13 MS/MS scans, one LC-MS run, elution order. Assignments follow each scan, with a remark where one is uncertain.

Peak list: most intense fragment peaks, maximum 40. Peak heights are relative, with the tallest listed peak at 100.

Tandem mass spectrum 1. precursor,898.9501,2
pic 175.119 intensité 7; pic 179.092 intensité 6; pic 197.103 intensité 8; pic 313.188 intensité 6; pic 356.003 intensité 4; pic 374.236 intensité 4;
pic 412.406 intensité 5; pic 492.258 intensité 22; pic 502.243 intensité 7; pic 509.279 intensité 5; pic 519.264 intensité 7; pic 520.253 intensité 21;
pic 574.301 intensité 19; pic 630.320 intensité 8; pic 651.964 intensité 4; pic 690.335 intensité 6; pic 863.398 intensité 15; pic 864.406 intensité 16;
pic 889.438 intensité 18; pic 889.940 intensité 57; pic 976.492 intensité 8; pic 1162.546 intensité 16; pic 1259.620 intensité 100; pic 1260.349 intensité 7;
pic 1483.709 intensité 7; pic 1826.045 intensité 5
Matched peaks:
y1: 175.119
b3: 313.188
b5-H2O: 519.264
b5-NH3: 520.253
y11++: 630.320
y12-NH3++: 690.335
y8: 863.398
y8 M+1: 864.406
p-H2O++: 889.438
p-NH3++: 889.940
y9: 976.492
y10: 1162.546
y11: 1259.620
y13: 1483.709
What it could be:
* QALSHPWIC[+57.0215]GGEALTR selected as M+1 (highly likely, 90%)

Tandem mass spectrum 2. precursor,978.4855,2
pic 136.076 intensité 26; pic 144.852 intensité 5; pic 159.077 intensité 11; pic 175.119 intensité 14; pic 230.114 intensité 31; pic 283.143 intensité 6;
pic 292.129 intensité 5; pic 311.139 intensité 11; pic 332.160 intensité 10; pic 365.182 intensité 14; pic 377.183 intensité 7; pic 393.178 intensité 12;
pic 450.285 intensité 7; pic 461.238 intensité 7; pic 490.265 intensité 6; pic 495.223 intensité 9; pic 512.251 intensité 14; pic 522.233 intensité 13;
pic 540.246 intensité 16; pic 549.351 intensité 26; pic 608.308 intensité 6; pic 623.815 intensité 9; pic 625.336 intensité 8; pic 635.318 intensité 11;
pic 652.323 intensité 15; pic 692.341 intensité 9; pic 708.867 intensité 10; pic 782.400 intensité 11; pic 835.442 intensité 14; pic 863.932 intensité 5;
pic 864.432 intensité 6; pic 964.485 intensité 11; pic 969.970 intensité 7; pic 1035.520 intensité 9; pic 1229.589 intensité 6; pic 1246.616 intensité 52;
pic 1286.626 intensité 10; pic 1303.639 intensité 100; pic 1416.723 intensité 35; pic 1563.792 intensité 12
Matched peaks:
Y immonium: 136.076
b2: 159.077
y1: 175.119
b3: 230.114
int PNA: 283.143
int GAY: 292.129
int YF: 311.139
a4: 365.182
b4: 393.178
y3: 450.285
int N[+0.9840]VFK: 490.265
a5: 512.251
b5-H2O: 522.233
b5: 540.246
y4: 549.351
y11++: 623.815
b6-H2O: 635.318
y12++: 652.323
b7-H2O: 692.341
y13++: 708.867
y14++: 782.400
y7: 835.442
y15++: 863.932
y15++ M+1: 864.432
y8: 964.485
p-NH3++: 969.970
y9: 1035.520
y11-NH3: 1229.589
y11: 1246.616
y12: 1303.639
y13: 1416.723
y14: 1563.792
What it could be:
* TGAYFLGPNAENGN[+0.9840]VFKR (more likely than not, 65%)
* TGAYFLGPNAEN[+0.9840]GNVFKR (less likely, 35%)

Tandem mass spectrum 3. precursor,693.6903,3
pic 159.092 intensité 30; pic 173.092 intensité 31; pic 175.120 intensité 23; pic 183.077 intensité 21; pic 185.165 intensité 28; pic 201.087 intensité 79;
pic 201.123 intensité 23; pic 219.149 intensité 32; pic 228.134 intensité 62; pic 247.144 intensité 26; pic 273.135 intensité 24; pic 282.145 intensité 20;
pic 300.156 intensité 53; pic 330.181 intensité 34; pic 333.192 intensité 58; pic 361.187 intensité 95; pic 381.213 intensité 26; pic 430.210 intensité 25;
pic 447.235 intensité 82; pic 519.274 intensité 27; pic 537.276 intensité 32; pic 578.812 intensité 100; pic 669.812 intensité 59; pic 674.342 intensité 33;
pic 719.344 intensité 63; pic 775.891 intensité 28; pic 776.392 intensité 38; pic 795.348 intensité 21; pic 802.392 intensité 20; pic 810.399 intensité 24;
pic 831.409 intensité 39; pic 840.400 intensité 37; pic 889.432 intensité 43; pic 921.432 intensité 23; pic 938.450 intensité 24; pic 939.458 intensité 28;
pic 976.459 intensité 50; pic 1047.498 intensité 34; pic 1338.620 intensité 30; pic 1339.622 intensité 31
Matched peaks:
a2: 173.092
y1: 175.120
b2-H2O: 183.077
b2: 201.087
int VQ: 228.134
b3-H2O: 282.145
b3: 300.156
b4-H2O: 381.213
y4: 537.276
y12++: 669.812
y5: 674.342
y13++: 719.344
y14++: 775.891
y14++ M+1: 776.392
y6: 802.392
y15-NH3++: 831.409
y7: 889.432
y8: 976.459
y9: 1047.498
y12: 1338.620
y12 M+1: 1339.622
What it could be:
* EAVVQIVGSFASSQHAQYR selected as M+2 (almost certain, 98%)

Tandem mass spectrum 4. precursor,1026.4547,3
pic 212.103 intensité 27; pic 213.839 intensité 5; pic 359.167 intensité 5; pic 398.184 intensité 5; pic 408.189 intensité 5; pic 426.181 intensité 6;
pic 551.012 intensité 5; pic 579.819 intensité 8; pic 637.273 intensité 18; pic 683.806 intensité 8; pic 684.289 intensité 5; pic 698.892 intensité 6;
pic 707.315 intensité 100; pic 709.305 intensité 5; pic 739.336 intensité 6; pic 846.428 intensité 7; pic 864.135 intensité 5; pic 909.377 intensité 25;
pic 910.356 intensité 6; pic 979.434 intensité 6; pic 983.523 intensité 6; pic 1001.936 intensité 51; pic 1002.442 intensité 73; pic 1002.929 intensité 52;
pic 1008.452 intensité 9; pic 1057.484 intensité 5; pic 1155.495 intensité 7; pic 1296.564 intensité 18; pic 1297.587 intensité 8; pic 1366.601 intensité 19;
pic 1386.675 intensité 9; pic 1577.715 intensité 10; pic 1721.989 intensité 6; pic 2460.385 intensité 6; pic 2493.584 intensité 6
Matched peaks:
int PN: 212.103
int PPC[+57.0215]A: 426.181
int PPC[+57.0215]APN: 637.273
y12++: 683.806
y6: 707.315
y8: 909.377
y18++: 1001.936
y18++ M+1: 1002.442
y9: 1008.452
y10: 1155.495
y12: 1366.601
y14: 1577.715
What it could be:
* GNQGISMVEGTPPC[+57.0215]APNPNFVSDPSSTC[+57.0215]R selected as M+1 (about even, 60%)
* GN[+0.9840]QGISMVEGTPPC[+57.0215]APNPNFVSDPSSTC[+57.0215]R (less likely, 20%)

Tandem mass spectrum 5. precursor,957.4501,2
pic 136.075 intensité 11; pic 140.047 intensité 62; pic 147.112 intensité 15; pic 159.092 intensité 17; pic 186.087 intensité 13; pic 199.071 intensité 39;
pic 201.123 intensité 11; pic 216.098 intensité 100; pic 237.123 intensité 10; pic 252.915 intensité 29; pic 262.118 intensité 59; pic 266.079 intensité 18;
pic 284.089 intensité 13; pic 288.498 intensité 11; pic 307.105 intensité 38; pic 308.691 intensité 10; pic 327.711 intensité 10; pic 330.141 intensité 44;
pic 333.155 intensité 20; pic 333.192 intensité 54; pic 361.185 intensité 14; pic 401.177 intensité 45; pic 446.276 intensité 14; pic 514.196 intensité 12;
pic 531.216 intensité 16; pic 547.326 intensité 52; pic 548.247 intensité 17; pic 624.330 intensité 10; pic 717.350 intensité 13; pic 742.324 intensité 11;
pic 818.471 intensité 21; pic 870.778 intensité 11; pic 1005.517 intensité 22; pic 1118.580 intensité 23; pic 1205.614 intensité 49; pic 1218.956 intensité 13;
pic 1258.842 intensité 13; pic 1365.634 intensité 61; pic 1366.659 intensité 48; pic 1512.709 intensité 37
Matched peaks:
y1: 147.112
W immonium: 159.092
int NA: 186.087
b2-NH3: 199.071
b2: 216.098
b3: 330.141
int NAF: 333.155
y2: 333.192
b4: 401.177
y3: 446.276
b5-NH3: 531.216
y4: 547.326
b5: 548.247
y7: 818.471
y11: 1118.580
y12: 1205.614
y13: 1365.634
y14: 1512.709
What it could be:
* SQNAFC[+57.0215]SGGADSAITLWK selected as M+1 (almost certain, 99%)

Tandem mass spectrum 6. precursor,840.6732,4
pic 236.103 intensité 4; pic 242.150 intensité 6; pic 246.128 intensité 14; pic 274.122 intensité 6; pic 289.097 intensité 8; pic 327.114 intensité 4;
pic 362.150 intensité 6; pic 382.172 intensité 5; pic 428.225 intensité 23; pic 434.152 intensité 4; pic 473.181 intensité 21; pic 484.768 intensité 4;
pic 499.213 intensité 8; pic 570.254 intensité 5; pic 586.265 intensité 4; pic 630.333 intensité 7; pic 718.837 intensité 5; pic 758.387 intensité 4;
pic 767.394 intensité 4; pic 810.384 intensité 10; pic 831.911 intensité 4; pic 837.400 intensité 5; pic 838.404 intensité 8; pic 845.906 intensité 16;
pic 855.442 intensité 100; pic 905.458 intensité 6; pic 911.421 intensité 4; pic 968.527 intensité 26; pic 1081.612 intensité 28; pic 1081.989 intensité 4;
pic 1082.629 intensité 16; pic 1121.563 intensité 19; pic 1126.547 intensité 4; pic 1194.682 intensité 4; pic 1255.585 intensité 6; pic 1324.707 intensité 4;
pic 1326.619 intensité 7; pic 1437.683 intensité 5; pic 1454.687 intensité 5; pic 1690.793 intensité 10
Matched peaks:
int QI: 242.150
a2: 246.128
b2: 274.122
int C[+57.0215]Q: 289.097
y7++: 428.225
b3: 434.152
int PSC[+57.0215]Q: 473.181
y8++: 484.768
int PNTAD: 499.213
int PNTADA: 570.254
int PSC[+57.0215]QI: 586.265
y5: 630.333
y6: 758.387
b14++: 810.384
b15-NH3++: 837.400
y7-NH3: 838.404
b15++: 845.906
y7: 855.442
b7: 911.421
y8: 968.527
y9: 1081.612
b19++: 1081.989
b9: 1121.563
y10: 1194.682
b15: 1690.793
What it could be:
* C[+57.0215]IC[+57.0215]LLNHPIPNTADAPSC[+57.0215]QIIIPQNQVNR selected as M+3 (highly likely, 90%)

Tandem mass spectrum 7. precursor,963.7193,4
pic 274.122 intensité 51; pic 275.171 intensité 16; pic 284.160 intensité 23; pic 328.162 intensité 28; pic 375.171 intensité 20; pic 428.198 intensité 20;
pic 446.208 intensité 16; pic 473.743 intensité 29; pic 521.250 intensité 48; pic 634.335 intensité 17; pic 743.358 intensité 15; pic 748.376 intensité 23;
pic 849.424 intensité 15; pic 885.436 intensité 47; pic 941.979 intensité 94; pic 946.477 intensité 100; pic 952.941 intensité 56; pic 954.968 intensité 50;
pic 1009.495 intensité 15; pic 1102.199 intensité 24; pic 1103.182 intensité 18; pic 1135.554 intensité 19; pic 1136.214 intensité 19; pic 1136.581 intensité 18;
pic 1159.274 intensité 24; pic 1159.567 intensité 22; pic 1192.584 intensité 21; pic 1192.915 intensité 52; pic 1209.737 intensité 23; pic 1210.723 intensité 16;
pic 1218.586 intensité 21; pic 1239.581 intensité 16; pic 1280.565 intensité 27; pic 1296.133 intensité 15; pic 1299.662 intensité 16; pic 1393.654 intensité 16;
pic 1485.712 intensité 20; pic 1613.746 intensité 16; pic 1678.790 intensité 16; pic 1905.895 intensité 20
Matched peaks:
b2: 274.122
b3: 375.171
b4-H2O: 428.198
b4: 446.208
y9++: 473.743
y5: 521.250
y6: 634.335
y7: 748.376
y8: 849.424
y9: 946.477
y18++: 952.941
y30+++: 1102.199
y33+++: 1192.584
y33+++ M+1: 1192.915
y23++: 1239.581
y12: 1280.565
y24++: 1296.133
y13: 1393.654
y15: 1613.746
What it could be:
* LC[+57.0215]TAVNELDNKLGFQQLPGHGYLSSC[+57.0215]PTNLGTGMR selected as M+3 (more likely than not, 70%)
* LC[+57.0215]TAVN[+0.9840]ELDNKLGFQQLPGHGYLSSC[+57.0215]PTNLGTGMR selected as M+2 (less likely, 10%)
* LC[+57.0215]TAVNELDN[+0.9840]KLGFQQLPGHGYLSSC[+57.0215]PTNLGTGMR selected as M+2 (less likely, 5%)

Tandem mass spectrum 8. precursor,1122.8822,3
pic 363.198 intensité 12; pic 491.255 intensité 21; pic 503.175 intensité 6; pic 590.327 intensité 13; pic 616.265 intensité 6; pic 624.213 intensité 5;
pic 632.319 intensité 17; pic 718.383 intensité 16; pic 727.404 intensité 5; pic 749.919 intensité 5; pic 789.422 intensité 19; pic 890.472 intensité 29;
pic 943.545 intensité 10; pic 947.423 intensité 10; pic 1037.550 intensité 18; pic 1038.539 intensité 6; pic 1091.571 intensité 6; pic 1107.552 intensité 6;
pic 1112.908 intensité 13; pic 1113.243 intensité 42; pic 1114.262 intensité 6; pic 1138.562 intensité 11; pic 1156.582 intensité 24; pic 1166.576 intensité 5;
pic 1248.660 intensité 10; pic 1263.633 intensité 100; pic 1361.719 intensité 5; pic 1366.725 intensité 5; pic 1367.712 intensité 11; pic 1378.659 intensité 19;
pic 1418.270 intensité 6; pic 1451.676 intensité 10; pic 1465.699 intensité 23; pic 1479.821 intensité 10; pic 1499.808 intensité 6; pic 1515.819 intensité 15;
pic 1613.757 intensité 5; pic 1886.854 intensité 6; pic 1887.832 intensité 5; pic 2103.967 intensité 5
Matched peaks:
y3: 363.198
y4: 491.255
y5: 590.327
y11++: 632.319
y6: 718.383
b6: 727.404
y7: 789.422
y8: 890.472
y9: 1037.550
b10-H2O: 1138.562
b10: 1156.582
y10: 1166.576
y11: 1263.633
b12: 1366.725
y12: 1378.659
y13: 1465.699
b13: 1479.821
y16: 1886.854
What it could be:
* ELKDLQAQTEPIINC[+57.0215]FSDPEFTAQVQSTR selected as M+1 (highly likely, 90%)
* ELKDLQAQTEPIIN[+0.9840]C[+57.0215]FSDPEFTAQVQSTR (less likely, 5%)

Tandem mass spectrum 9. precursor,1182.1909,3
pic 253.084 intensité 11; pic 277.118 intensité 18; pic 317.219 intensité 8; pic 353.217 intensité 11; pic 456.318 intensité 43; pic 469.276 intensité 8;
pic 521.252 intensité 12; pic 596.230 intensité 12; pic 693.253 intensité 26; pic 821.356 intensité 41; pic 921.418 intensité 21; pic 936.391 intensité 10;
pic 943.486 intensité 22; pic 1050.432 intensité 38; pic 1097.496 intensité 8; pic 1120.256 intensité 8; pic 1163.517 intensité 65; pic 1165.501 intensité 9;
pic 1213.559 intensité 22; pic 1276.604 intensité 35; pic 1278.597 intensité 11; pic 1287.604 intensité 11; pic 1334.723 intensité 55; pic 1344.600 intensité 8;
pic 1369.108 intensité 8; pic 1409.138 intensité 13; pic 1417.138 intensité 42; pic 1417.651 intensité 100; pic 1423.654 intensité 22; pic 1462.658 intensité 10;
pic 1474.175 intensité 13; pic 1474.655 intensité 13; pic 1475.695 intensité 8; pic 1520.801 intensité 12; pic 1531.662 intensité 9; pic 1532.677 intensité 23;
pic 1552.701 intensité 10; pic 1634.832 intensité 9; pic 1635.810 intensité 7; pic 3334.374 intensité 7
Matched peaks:
int FE: 277.118
y4: 521.252
b5: 596.230
b6-NH3: 693.253
y7: 821.356
y8: 936.391
y9: 1050.432
y18-NH3++: 1097.496
y10: 1163.517
y20++: 1213.559
y11: 1276.604
y21-NH3++: 1278.597
y23++: 1417.138
y23++ M+1: 1417.651
y12: 1423.654
y24++: 1474.175
y25++: 1531.662
y13: 1552.701
What it could be:
* FGFEDNPYFTNQEIC[+57.0215]KEFILNDNGEQMSR selected as M+2 (more likely than not, 75%)
* FGFEDN[+0.9840]PYFTNQEIC[+57.0215]KEFILNDNGEQMSR selected as M+1 (less likely, 5%)
* FGFEDNPYFTN[+0.9840]QEIC[+57.0215]KEFILNDNGEQMSR selected as M+1 (less likely, 5%)

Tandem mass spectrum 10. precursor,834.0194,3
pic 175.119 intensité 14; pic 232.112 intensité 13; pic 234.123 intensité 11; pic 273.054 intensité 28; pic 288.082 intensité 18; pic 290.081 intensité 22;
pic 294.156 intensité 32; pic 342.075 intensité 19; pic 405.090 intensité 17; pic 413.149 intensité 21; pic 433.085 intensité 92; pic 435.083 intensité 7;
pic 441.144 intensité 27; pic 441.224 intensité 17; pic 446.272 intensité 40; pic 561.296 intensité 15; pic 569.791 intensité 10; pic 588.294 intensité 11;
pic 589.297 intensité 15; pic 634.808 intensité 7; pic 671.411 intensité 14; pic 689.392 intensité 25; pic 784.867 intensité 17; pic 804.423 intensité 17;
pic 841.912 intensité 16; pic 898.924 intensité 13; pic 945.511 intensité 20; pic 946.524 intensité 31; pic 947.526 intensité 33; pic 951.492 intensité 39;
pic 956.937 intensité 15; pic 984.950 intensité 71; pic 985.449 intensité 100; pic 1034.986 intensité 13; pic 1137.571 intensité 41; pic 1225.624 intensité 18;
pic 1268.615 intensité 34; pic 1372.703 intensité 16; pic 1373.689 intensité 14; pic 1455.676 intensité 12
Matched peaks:
y1: 175.119
b2: 273.054
int GDD: 288.082
int EC[+57.0215]: 290.081
a3: 405.090
b3: 433.085
y4: 446.272
y5: 561.296
y10++: 634.808
y6: 689.392
y12++: 784.867
y7: 804.423
y14++: 898.924
y8: 951.492
y16++: 984.950
y16++ M+1: 985.449
y9: 1137.571
y10: 1268.615
What it could be:
* C[+39.9949]EC[+57.0215]VGDDINWMWFDKDGTLR (more likely than not, 75%)

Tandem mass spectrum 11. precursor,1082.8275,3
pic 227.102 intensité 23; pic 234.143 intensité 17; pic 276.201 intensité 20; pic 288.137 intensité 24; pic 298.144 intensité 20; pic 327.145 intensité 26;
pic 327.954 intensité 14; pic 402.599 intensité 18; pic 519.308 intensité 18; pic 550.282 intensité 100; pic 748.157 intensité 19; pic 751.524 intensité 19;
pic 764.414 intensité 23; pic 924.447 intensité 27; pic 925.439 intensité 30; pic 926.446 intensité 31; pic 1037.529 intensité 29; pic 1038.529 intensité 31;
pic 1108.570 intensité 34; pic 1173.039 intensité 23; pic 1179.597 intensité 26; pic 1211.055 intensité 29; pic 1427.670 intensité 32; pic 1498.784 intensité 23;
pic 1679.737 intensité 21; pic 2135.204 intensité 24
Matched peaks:
int PE: 227.102
y2: 234.143
b3-H2O: 327.145
y5: 550.282
y7: 764.414
y8: 924.447
y9: 1037.529
y9 M+1: 1038.529
y10: 1108.570
y11: 1179.597
What it could be:
* ASWLGGIWN[+0.9840]FSEDPEQSC[+57.0215]AALC[+57.0215]TITNTSK selected as M+2 (about even, 45%)
* ASWLGGIWNFSEDPEQSC[+57.0215]AALC[+57.0215]TITNTSK selected as M+3 (less likely, 30%)
* ASWLGGIWNFSEDPEQ[+0.9840]SC[+57.0215]AALC[+57.0215]TITNTSK selected as M+2 (less likely, 10%)

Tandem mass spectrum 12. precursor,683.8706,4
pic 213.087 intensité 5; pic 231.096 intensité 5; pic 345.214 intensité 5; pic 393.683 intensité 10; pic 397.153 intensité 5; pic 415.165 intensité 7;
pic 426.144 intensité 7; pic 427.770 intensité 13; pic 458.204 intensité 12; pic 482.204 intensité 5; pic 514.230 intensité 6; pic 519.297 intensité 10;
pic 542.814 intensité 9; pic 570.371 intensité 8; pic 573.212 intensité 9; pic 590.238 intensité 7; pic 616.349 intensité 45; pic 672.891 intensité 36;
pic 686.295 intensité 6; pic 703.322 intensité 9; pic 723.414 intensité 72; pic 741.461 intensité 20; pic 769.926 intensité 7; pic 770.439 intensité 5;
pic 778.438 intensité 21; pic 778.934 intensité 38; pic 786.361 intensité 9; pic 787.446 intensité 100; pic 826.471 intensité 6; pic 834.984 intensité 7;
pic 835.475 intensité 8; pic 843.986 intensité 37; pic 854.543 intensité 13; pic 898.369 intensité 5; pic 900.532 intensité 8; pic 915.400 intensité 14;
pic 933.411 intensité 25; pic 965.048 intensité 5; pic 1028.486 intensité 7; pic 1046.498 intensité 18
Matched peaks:
int TE-H2O: 213.087
int TE: 231.096
b4-NH3: 426.144
y6++: 427.770
y8++: 542.814
y4: 570.371
b5-NH3: 573.212
b5: 590.238
y9++: 616.349
y10++: 672.891
b6-NH3: 686.295
b6: 703.322
y11++: 723.414
y12-H2O++: 778.438
y12-NH3++: 778.934
b7-H2O: 786.361
y12++: 787.446
y13-H2O++: 834.984
y13-NH3++: 835.475
y13++: 843.986
y14++: 900.532
b8-H2O: 915.400
b8: 933.411
y15++: 965.048
b9-H2O: 1028.486
b9: 1046.498
What it could be:
* QGPC[+57.0215]FLTELIQTIFTEQRPK[+57.0215]IR (more likely than not, 70%)

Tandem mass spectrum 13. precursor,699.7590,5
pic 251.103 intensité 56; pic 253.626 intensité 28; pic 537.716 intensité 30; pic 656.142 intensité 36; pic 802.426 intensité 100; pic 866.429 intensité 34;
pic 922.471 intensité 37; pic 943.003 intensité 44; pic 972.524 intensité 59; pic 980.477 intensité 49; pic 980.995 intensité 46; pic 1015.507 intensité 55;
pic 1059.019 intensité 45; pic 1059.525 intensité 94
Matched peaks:
int YS: 251.103
b7: 802.426
y16++: 922.471
y8: 972.524
y18++: 1015.507
y19++: 1059.019
y19++ M+1: 1059.525
What it could be:
* LYSPLVELALDYSADLEEDSIGKPTHEFTLK selected as M+1 (about even, 60%)

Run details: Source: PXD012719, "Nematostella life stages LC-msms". Material from Nematostella vectensis was analysed. Proteins were proteolysed with trypsin. Setup: Q Exactive, HCD.